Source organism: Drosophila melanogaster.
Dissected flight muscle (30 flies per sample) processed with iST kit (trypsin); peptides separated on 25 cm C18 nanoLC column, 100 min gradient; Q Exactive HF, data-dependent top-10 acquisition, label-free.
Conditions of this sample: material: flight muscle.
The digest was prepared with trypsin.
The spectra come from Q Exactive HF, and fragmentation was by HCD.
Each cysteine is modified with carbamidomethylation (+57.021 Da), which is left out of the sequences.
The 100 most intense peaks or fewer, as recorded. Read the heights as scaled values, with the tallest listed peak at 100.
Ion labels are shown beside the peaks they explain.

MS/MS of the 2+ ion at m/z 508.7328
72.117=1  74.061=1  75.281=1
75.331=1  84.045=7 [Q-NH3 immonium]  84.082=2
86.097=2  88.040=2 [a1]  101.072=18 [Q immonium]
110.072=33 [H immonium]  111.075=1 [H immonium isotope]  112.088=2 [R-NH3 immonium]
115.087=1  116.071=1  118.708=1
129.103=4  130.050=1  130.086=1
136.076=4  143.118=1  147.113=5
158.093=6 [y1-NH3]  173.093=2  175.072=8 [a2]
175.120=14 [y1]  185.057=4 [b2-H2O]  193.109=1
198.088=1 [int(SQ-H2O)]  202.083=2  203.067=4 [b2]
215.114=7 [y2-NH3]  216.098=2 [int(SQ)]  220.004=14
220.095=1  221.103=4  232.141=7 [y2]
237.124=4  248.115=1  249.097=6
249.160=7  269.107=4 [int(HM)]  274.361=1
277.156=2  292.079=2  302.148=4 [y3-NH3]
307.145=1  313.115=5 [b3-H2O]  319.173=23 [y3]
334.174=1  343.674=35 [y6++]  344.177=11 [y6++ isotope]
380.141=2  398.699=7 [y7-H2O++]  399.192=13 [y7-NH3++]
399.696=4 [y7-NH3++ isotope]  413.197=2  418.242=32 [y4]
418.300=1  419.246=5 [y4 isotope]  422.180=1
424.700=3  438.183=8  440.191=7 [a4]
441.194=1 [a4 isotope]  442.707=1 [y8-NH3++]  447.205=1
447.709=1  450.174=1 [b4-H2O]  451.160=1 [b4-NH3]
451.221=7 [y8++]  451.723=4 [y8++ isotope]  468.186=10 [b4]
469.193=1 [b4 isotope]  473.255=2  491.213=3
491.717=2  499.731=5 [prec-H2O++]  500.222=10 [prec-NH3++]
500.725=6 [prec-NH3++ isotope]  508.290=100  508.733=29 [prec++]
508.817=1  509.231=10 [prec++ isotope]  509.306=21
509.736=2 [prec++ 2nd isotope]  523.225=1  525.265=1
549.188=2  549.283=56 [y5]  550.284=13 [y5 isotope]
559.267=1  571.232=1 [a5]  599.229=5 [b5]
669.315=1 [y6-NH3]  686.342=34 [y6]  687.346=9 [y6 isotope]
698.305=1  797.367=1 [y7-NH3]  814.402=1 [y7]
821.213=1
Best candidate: DSQHMVSGR - 0.99
Modifications: none
Theoretical neutral mass: 1015.4505 Da
Mass error: +0.5 ppm
Bond coverage: 8 of 8
Stretches of unproven order: none